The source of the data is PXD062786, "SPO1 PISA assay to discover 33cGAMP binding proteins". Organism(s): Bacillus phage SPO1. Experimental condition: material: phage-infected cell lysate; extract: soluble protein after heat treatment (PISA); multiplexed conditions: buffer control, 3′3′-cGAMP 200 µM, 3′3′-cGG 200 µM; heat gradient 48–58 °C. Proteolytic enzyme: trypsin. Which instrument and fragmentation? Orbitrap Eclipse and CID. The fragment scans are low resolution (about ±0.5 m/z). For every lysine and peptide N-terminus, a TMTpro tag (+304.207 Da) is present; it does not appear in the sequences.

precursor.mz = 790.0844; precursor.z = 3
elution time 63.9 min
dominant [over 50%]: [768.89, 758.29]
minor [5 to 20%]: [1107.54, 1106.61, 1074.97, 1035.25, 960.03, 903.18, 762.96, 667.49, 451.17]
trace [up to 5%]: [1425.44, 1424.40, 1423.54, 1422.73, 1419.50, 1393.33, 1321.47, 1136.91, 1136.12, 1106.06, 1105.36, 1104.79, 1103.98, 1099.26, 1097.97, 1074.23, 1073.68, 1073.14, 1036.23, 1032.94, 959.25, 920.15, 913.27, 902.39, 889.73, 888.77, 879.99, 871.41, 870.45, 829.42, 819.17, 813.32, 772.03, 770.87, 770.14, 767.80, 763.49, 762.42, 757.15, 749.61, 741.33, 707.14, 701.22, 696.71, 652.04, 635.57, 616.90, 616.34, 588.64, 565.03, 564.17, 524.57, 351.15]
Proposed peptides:
1) GTENLTDTGQAM(ox)QHIK (near certain)
Chemical formula: C87[13C]14H168N24[15N]4O34S; Theoretical neutral mass: 2367.2350 Da; Error: -1.5 ppm; Cleavages seen: 5 of 15; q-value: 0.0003; Measured neutral mass: 2367.231 Da; Order taken from the database: G1-E3, N4-D7, T8-M12, H14-I15
Peak identities:
y(1)	451.17
y(9)^2	667.49
y(3)	701.22
b(12)^2	770.14
y(13)^2	888.77
b(7)	1035.25
b(7)+i	1036.23